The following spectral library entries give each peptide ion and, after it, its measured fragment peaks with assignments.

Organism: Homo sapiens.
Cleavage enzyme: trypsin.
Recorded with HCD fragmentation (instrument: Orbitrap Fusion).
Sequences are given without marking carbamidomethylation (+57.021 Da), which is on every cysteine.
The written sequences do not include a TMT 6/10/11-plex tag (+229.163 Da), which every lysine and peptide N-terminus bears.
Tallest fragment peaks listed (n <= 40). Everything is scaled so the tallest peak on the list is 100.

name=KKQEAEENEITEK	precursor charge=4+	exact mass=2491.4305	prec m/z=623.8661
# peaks
- 136.08 | 11,
- 173.46 | 8,
- 230.17 | 9 "whole tag",
- 248.18 | 7,
- 376.28 | 29 "y1",
- 464.77 | 15,
- 467.96 | 6 "b6+++",
- 505.32 | 33 "y2",
- 510.97 | 7 "b7+++",
- 548.99 | 30 "b8+++",
- 569.33 | 9,
- 570.38 | 5,
- 582.67 | 26,
- 586.34 | 10,
- 586.66 | 7,
- 591.67 | 13,
- 592.00 | 69 "b9+++",
- 606.37 | 100 "y3",
- 614.69 | 8,
- 615.03 | 10,
- 619.61 | 10 "parent-NH3++++",
- 619.86 | 9 "parent-NH3++++ M+1",
- 629.70 | 7 "b10+++",
- 699.44 | 7,
- 701.44 | 8 "b6++",
- 708.32 | 9,
- 719.45 | 17 "y4",
- 765.96 | 15 "b7++",
- 769.44 | 6,
- 786.47 | 7,
- 795.35 | 29,
- 822.98 | 23 "b8++",
- 873.51 | 19,
- 878.99 | 5 "b9-NH3++",
- 887.00 | 11,
- 887.50 | 76 "b9++",
- 906.38 | 7,
- 923.41 | 15,
- 1086.47 | 6,
- 1173.50 | 11
$$$$
Est. probability: 0.99